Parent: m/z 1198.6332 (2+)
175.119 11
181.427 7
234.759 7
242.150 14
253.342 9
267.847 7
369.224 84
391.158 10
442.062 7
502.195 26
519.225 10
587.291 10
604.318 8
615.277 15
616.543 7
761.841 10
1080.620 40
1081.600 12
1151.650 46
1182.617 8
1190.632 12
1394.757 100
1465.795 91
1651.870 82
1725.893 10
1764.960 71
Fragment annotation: 1394.757: y13 | 1465.795: y14 | 369.224: y3 | 1651.870: y15 | 1764.960: y16 | 1151.650: y11 | 1080.620: y10 | 502.195: b5-NH3 | 615.277: b6-NH3 | 242.150: internal-AGI | 175.119: y1 | 519.225: b5 | 391.158: b3
Possible peptides:
* QFDAGILWAGWAPISAMVIPPR, 90%
Modified residues: none; Formula: C114H170N28O27S; Monoisotopic mass: 2395.2511 Da; Matched intensity: 84%; Bond coverage: 10 of 21; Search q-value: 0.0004; Protein: DOMON domain-containing protein (NEMVEDRAFT_v1g93717, A7RU62); Residues: 311-332; Precursor neutral mass: 2395.252 Da

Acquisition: The sample was sourced from Nematostella vectensis. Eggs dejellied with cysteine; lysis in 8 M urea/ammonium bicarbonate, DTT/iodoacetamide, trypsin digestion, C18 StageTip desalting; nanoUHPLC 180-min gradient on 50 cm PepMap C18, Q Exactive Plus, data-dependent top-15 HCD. Digestion protease: trypsin. Peaks come from MaxQuant's processed lists, in which most multiply charged fragments are given as 1+.